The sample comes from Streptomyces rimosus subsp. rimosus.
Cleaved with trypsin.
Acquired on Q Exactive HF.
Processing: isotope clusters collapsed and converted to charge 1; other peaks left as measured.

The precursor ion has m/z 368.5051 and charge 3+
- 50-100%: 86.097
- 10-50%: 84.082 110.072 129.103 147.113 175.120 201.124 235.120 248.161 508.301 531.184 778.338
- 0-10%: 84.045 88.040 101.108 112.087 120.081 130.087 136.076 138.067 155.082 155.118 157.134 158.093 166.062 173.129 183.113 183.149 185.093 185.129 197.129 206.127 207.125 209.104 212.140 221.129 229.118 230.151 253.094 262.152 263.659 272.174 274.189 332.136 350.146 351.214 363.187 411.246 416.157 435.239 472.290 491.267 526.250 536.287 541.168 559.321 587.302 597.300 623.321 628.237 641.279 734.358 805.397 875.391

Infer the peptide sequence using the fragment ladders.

The precursor, m/z 368.5051 with charge state 3+, has neutral mass 1102.493 Da.

In the y series, reading runs from the C-terminus and begins at water plus a proton (19.018):
y1 147.113: +128.095 = K
y2 248.161: +101.048 = T
y3 363.187: +115.026 = D
y4 526.250: +163.063 = Y
y5 641.279: +115.029 = D
y6 778.338: +137.059 = H
y7 875.391: +97.053 = P
Going from the last y ion to the whole peptide (MH+): 228.11 = a mass that would fit D + L/I, or E + V, or M + P

Sequence with mass gaps: [gap 228.11]PHDYDTK.

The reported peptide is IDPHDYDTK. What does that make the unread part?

Gap 228.11 -> ID (228.111)
Calculated mass 1102.493 Da; observed 1102.493 Da.

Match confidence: high
Peak identities:
86.10	L/I immonium
248.16	y2
110.07	H immonium
129.10	y1-H2O
201.12	a2
84.08	K-NH3 immonium
778.34	y6
531.18	internal HDYD
235.12	internal PH
147.11	y1
628.24	internal PHDYD
875.39	y7
253.09	internal HD
130.09	y1-NH3
641.28	y5
350.15	internal DPH
526.25	y4
230.15	y2-H2O
229.12	b2
136.08	Y immonium
88.04	D immonium
207.13	internal PH-CO
101.11	K immonium
363.19	y3
416.16	internal HDY